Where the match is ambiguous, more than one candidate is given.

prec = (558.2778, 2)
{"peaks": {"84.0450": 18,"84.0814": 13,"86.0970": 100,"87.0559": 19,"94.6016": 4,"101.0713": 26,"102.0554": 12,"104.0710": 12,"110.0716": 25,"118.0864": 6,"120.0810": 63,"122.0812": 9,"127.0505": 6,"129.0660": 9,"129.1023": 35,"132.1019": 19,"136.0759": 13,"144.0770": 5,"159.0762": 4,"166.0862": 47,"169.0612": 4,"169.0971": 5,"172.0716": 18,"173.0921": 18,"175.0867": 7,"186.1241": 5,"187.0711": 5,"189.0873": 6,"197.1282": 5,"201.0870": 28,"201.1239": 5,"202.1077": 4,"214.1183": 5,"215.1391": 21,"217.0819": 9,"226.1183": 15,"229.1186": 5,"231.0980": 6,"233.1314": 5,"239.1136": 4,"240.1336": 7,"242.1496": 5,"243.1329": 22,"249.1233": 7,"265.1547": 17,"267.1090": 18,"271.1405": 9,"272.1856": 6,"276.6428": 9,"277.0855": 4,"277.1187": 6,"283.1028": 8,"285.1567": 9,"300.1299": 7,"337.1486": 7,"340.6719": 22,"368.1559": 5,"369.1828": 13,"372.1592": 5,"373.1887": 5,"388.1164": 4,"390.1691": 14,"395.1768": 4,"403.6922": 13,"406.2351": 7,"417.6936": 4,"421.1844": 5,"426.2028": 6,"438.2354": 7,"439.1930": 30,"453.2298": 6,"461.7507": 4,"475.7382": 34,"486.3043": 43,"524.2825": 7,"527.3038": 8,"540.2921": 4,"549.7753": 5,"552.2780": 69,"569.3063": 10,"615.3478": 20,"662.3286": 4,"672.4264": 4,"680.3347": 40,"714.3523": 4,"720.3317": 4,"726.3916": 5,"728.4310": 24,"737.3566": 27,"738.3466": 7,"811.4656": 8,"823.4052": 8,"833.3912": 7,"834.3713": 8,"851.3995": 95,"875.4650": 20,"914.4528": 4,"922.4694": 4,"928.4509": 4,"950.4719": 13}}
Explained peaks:
- y1 +F, 166.0862
- y2 +V, 265.1547
- b2 +HE, 267.1090
- b3 +T, 368.1559
- b4 +A, 439.1930
- b5 +L, 552.2780
- b5(2+), 276.6428
- b6 +Q, 680.3347
- b6(2+), 340.6719
- b7 +G, 737.3566
- b7(2+), 369.1828
- b8 +N, 851.3995
- b8(2+), 426.2028
- b9 +V, 950.4719
- b9(2+), 475.7382
- b4-H2O, 421.1844
- b6-H2O, 662.3286
- b7-NH3, 720.3317
- b8-H2O, 833.3912
- b8-NH3, 834.3713
- b8-NH3(2+), 417.6936
- a2, 239.1136
- a5, 524.2825
- a8, 823.4052
- a9, 922.4694
- internal-GN-CO, 144.0770
- internal-GN, 172.0716
- internal-TA, 173.0921
- internal-NV-CO, 186.1241
- internal-NV, 214.1183
- internal-ET, 231.0980
- internal-LQ, 242.1496
- internal-GNV, 271.1405
- internal-QGN, 300.1299
- imm E-H2O, 84.0450
- imm L/I, 86.0970
- imm N, 87.0559
- imm Q, 101.0713
- imm E, 102.0554
- imm H, 110.0716
- imm F, 120.0810
Peptide: HETALQGNVF
Confidence: 0.99
Next best: none
Modifications: none | Monoisotopic mass: 1114.5407 Da | Precursor mass error: +0.3 ppm | Intensity explained: 60% | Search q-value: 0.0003 | Organism: Homo sapiens

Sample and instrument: The biological source of the sample is Homo sapiens. The study asks how the aminopeptidase ERAP2 shapes the peptide repertoire presented by HLA-B*40:02, an MHC class I allele linked to ankylosing spondylitis. HLA-B*40:02-bound peptides from wild-type and CRISPR ERAP2-knockout C1R-B*40:02 transfectant cells were compared by label-free quantitative LC-MS/MS, with three independent preparations per cell line. Recorded for this sample: strain: HMy2.C1R transfected with HLA-B*40:02; material: B lymphoblastoid cells; extract: HLA class I-bound peptides (W6/32 immunoaffinity, acid elution). Protease digestion: not performed. For these measurements the instrument was Q Exactive and fragmentation was done by HCD.